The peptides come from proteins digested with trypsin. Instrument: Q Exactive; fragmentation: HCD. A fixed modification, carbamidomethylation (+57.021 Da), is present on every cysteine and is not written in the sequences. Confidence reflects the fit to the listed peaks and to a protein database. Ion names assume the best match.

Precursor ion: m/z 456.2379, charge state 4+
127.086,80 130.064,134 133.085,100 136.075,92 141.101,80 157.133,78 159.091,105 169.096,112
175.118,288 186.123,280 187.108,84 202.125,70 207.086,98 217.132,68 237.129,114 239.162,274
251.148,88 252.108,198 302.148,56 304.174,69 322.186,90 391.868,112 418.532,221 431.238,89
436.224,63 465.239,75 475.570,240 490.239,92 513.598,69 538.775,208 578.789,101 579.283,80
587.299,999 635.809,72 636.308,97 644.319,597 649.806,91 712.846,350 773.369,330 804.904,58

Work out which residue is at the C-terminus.
Arginine (R)

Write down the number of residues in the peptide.
Peptide length = 14 residues.

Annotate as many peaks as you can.
y1+ +R: 175.12
y3+ +WE: 490.24
y5+ +PW: 773.37
y6++ +R: 465.24
y7++ +F: 538.78
y8++ +P: 587.30
y8+++: 391.87
y9++ +N: 644.32
y10++ +H: 712.85
y10+++: 475.57
y12++ +AI: 804.90
y8-NH3++: 578.79
y9-NH3++: 635.81
a2+: 186.12
int. IH: 251.15
int. HN: 252.11
int. FR: 304.17
int. AIH: 322.19
immonium W: 159.09
y9-NH3++ M+1: 636.31

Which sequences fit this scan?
{"NVAIHNPFRPWWER": "99%"}

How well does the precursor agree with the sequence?
That is an error of +0.1 ppm, since the calculated m/z is 456.2379.

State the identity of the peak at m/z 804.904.
You are looking at y12++ at m/z 804.904, which corresponds to the last 12 residues (AIHNPFRPWWER), charge 2+.

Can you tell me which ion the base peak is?
What appears at m/z 587.299 is y8++, namely the last 8 residues (PFRPWWER), charge 2+.